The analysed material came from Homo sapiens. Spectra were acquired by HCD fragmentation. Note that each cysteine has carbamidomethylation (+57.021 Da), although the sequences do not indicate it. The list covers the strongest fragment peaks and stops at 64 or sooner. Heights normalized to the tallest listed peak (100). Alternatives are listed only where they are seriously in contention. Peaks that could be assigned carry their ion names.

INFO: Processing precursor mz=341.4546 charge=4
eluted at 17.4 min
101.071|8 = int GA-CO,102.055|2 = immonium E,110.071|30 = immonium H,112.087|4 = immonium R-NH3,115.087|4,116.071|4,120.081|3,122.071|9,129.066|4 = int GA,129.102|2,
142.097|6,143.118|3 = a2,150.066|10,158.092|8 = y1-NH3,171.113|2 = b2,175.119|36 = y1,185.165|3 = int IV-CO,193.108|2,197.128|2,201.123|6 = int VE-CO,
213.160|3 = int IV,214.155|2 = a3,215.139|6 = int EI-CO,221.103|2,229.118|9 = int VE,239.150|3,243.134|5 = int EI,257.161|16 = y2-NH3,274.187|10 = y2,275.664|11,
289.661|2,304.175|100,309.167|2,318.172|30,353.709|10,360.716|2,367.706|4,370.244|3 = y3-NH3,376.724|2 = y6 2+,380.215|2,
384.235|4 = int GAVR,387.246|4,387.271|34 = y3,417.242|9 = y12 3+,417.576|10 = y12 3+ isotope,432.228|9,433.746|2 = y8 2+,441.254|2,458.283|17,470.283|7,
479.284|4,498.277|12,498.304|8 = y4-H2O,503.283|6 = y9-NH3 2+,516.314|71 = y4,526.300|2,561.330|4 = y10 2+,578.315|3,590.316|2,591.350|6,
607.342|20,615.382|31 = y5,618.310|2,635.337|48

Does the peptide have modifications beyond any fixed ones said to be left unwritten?
No, nothing to report.

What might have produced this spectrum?
IGAVRGGHVEIVR
Match confidence: confident, 99%
Alternative assignments: -

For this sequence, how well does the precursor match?
The theoretical m/z is 341.4546, which gives an error of +0.1 ppm.

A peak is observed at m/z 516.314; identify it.
That's y4 at m/z 516.314, in other words the last 4 residues (EIVR), charge 1+.

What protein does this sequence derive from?
Kinase D-interacting substrate of 220 kDa (KIDINS220, Q9ULH0), residues 274 to 286.

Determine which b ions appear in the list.
b2.